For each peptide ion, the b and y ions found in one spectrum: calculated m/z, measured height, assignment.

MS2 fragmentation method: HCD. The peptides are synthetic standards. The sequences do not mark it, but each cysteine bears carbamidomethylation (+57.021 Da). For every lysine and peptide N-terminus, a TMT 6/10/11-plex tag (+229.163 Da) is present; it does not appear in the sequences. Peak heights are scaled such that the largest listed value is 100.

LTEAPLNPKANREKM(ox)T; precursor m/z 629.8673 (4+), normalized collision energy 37
Peak: 343.254, Intensity: 22 b(1)
Peak: 444.302, Intensity: 9 b(2)
Peak: 455.255, Intensity: 2 y(5) 2+
Peak: 512.276, Intensity: 2 y(6) 2+
Peak: 516.969, Intensity: 19 y(9) 3+
Peak: 547.795, Intensity: 2 y(7) 2+
Peak: 554.984, Intensity: 8 y(10) 3+
Peak: 573.345, Intensity: 45 b(3)
Peak: 588.689, Intensity: 5 b(12) 3+
Peak: 624.359, Intensity: 3 y(3)
Peak: 625.029, Intensity: 11 y(12) 3+
Peak: 631.703, Intensity: 4 b(13) 3+
Peak: 644.382, Intensity: 100 b(4)
Peak: 648.708, Intensity: 12 y(13) 3+
Peak: 691.722, Intensity: 3 y(14) 3+
Peak: 711.940, Intensity: 4 b(9) 2+
Peak: 725.405, Intensity: 13 y(15) 3+
Peak: 726.424, Intensity: 5 y(8) 2+
Peak: 741.434, Intensity: 4 b(5)
Peak: 747.458, Intensity: 3 b(10) 2+
Peak: 774.950, Intensity: 15 y(9) 2+
Peak: 804.480, Intensity: 2 b(11) 2+
Peak: 831.972, Intensity: 4 y(10) 2+
Peak: 854.518, Intensity: 10 b(6)
Peak: 937.040, Intensity: 6 y(12) 2+
Peak: 968.561, Intensity: 6 b(7)
Peak: 1087.604, Intensity: 2 y(15) 2+

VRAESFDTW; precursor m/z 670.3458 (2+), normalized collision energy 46
Peak: 205.097, Intensity: 100 y(1)
Peak: 306.145, Intensity: 23 y(2)
Peak: 329.239, Intensity: 44 b(1)
Peak: 343.213, Intensity: 54 b(4) 2+
Peak: 386.729, Intensity: 35 b(5) 2+
Peak: 460.264, Intensity: 15 b(6) 2+
Peak: 485.340, Intensity: 27 b(2)
Peak: 517.777, Intensity: 98 b(7) 2+
Peak: 556.377, Intensity: 8 b(3)
Peak: 685.419, Intensity: 37 b(4)
Peak: 772.451, Intensity: 25 b(5)
Peak: 919.520, Intensity: 19 b(6)
Peak: 1034.547, Intensity: 56 b(7)

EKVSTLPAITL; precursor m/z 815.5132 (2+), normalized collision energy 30
Peak: 132.102, Intensity: 1 y(1)
Peak: 233.150, Intensity: 11 y(2)
Peak: 346.234, Intensity: 2 y(3)
Peak: 359.213, Intensity: 1 b(1)
Peak: 502.313, Intensity: 14 b(5) 2+
Peak: 514.324, Intensity: 13 y(5)
Peak: 558.855, Intensity: 55 b(6) 2+
Peak: 607.381, Intensity: 13 b(7) 2+
Peak: 642.900, Intensity: 100 b(8) 2+
Peak: 699.442, Intensity: 49 b(9) 2+
Peak: 716.471, Intensity: 1 b(2)
Peak: 728.455, Intensity: 6 y(7)
Peak: 749.966, Intensity: 19 b(10) 2+
Peak: 902.571, Intensity: 2 b(4)
Peak: 1003.619, Intensity: 6 b(5)
Peak: 1116.703, Intensity: 19 b(6)
Peak: 1284.793, Intensity: 5 b(8)
Peak: 1397.877, Intensity: 2 b(9)

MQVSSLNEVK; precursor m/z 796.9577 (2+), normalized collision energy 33
Peak: 361.211, Intensity: 66 b(1)
Peak: 376.276, Intensity: 100 y(1)
Peak: 475.344, Intensity: 55 y(2)
Peak: 489.269, Intensity: 93 b(2)
Peak: 588.338, Intensity: 58 b(3)
Peak: 604.387, Intensity: 24 y(3)
Peak: 675.370, Intensity: 36 b(4)
Peak: 718.430, Intensity: 41 y(4)
Peak: 762.402, Intensity: 30 b(5)
Peak: 831.514, Intensity: 19 y(5)
Peak: 875.486, Intensity: 24 b(6)
Peak: 918.546, Intensity: 36 y(6)
Peak: 989.529, Intensity: 29 b(7)
Peak: 1005.578, Intensity: 80 y(7)
Peak: 1104.646, Intensity: 36 y(8)
Peak: 1118.571, Intensity: 61 b(8)
Peak: 1217.640, Intensity: 32 b(9)
Peak: 1232.705, Intensity: 37 y(9)

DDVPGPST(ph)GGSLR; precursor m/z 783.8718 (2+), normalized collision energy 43
Peak: 175.119, Intensity: 18 y(1)
Peak: 288.203, Intensity: 2 y(2)
Peak: 345.197, Intensity: 16 b(1)
Peak: 432.257, Intensity: 2 y(4)
Peak: 460.224, Intensity: 100 b(2)
Peak: 489.278, Intensity: 10 y(5)
Peak: 559.292, Intensity: 20 b(3)
Peak: 656.345, Intensity: 3 b(4)
Peak: 713.367, Intensity: 13 b(5)

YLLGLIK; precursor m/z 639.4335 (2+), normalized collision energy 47
Peak: 376.276, Intensity: 52 y(1)
Peak: 393.234, Intensity: 100 b(1)
Peak: 489.360, Intensity: 20 y(2)
Peak: 506.318, Intensity: 44 b(2)
Peak: 602.444, Intensity: 5 y(3)
Peak: 619.402, Intensity: 15 b(3)
Peak: 659.465, Intensity: 15 y(4)
Peak: 676.423, Intensity: 28 b(4)
Peak: 772.549, Intensity: 7 y(5)
Peak: 789.507, Intensity: 8 b(5)
Peak: 885.633, Intensity: 3 y(6)
Peak: 902.591, Intensity: 1 b(6)

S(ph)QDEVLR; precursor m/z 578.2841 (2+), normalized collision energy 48
Peak: 175.119, Intensity: 100 y(1)
Peak: 288.203, Intensity: 14 y(2)
Peak: 387.271, Intensity: 16 y(3)
Peak: 516.314, Intensity: 39 y(4)
Peak: 640.254, Intensity: 7 b(3)
Peak: 769.297, Intensity: 9 b(4)

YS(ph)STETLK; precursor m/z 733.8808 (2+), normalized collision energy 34
Peak: 376.276, Intensity: 100 y(1)
Peak: 393.234, Intensity: 62 b(1)
Peak: 489.360, Intensity: 31 y(2)
Peak: 560.232, Intensity: 9 b(2)
Peak: 590.407, Intensity: 41 y(3)
Peak: 719.450, Intensity: 21 y(4)
Peak: 820.498, Intensity: 19 y(5)
Peak: 907.530, Intensity: 49 y(6)

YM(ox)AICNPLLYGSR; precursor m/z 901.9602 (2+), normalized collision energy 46
Peak: 175.119, Intensity: 78 y(1)
Peak: 262.151, Intensity: 11 y(2)
Peak: 319.172, Intensity: 23 y(3)
Peak: 393.234, Intensity: 100 b(1)
Peak: 403.232, Intensity: 5 y(7) 2+
Peak: 482.236, Intensity: 29 y(4)
Peak: 540.269, Intensity: 19 b(2)
Peak: 595.320, Intensity: 12 y(5)
Peak: 611.306, Intensity: 29 b(3)
Peak: 708.404, Intensity: 4 y(6)
Peak: 724.390, Intensity: 15 b(4)
Peak: 805.457, Intensity: 30 y(7)
Peak: 884.421, Intensity: 8 b(5)
Peak: 919.500, Intensity: 14 y(8)
Peak: 998.464, Intensity: 8 b(6)
Peak: 1079.530, Intensity: 4 y(9)
Peak: 1192.614, Intensity: 4 y(10)
Peak: 1263.651, Intensity: 8 y(11)

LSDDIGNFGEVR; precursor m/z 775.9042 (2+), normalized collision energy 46
Peak: 175.119, Intensity: 75 y(1)
Peak: 274.187, Intensity: 55 y(2)
Peak: 343.254, Intensity: 25 b(1)
Peak: 403.230, Intensity: 2 y(3)
Peak: 430.286, Intensity: 9 b(2)
Peak: 460.251, Intensity: 6 y(4)
Peak: 545.313, Intensity: 30 b(3)
Peak: 607.320, Intensity: 7 y(5)
Peak: 660.340, Intensity: 100 b(4)
Peak: 721.363, Intensity: 4 y(6)
Peak: 773.424, Intensity: 11 b(5)
Peak: 778.384, Intensity: 9 y(7)
Peak: 830.446, Intensity: 21 b(6)
Peak: 891.468, Intensity: 31 y(8)
Peak: 944.489, Intensity: 19 b(7)
Peak: 1006.495, Intensity: 12 y(9)
Peak: 1091.557, Intensity: 2 b(8)
Peak: 1121.522, Intensity: 1 y(10)
Peak: 1148.578, Intensity: 2 b(9)
Peak: 1208.554, Intensity: 3 y(11)

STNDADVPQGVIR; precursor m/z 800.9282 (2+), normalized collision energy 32
Peak: 175.119, Intensity: 22 y(1)
Peak: 288.203, Intensity: 3 y(2)
Peak: 317.202, Intensity: 13 b(1)
Peak: 335.206, Intensity: 1 y(6) 2+
Peak: 387.271, Intensity: 1 y(3)
Peak: 418.250, Intensity: 7 b(2)
Peak: 444.293, Intensity: 4 y(4)
Peak: 532.293, Intensity: 5 b(3)
Peak: 572.352, Intensity: 1 y(5)
Peak: 647.320, Intensity: 47 b(4)
Peak: 669.404, Intensity: 27 y(6)
Peak: 718.357, Intensity: 5 b(5)
Peak: 768.473, Intensity: 96 y(7)
Peak: 833.384, Intensity: 100 b(6)
Peak: 883.500, Intensity: 5 y(8)
Peak: 932.452, Intensity: 49 b(7)
Peak: 954.537, Intensity: 39 y(9)
Peak: 1069.564, Intensity: 5 y(10)
Peak: 1157.564, Intensity: 4 b(9)
Peak: 1183.607, Intensity: 7 y(11)
Peak: 1214.585, Intensity: 4 b(10)
Peak: 1284.654, Intensity: 10 y(12)
Peak: 1313.653, Intensity: 5 b(11)
Peak: 1426.738, Intensity: 7 b(12)

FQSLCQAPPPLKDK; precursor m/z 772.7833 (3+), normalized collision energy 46
Peak: 376.276, Intensity: 49 y(1)
Peak: 377.239, Intensity: 48 b(1)
Peak: 424.784, Intensity: 2 y(3) 2+
Peak: 481.326, Intensity: 2 y(4) 2+
Peak: 491.303, Intensity: 14 y(2)
Peak: 505.297, Intensity: 65 b(2)
Peak: 529.852, Intensity: 12 y(5) 2+
Peak: 578.379, Intensity: 15 y(6) 2+
Peak: 592.329, Intensity: 100 b(3)
Peak: 626.905, Intensity: 2 y(7) 2+
Peak: 705.413, Intensity: 53 b(4)
Peak: 848.561, Intensity: 7 y(3)
Peak: 865.444, Intensity: 25 b(5)
Peak: 961.645, Intensity: 3 y(4)
Peak: 993.503, Intensity: 14 b(6)
Peak: 1058.697, Intensity: 12 y(5)
Peak: 1064.540, Intensity: 4 b(7)
Peak: 1155.750, Intensity: 8 y(6)
Peak: 1252.803, Intensity: 1 y(7)

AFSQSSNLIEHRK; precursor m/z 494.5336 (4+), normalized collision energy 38
Peak: 301.207, Intensity: 58 b(1)
Peak: 335.222, Intensity: 53 y(3) 2+
Peak: 376.276, Intensity: 55 y(1)
Peak: 399.743, Intensity: 31 y(4) 2+
Peak: 448.276, Intensity: 100 b(2)
Peak: 456.285, Intensity: 81 y(5) 2+
Peak: 512.827, Intensity: 57 y(6) 2+
Peak: 535.308, Intensity: 66 b(3)
Peak: 569.848, Intensity: 89 y(7) 2+
Peak: 613.364, Intensity: 74 y(8) 2+
Peak: 656.880, Intensity: 89 y(9) 2+
Peak: 663.366, Intensity: 31 b(4)
Peak: 750.398, Intensity: 12 b(5)
Peak: 798.478, Intensity: 6 y(4)
Peak: 951.473, Intensity: 6 b(7)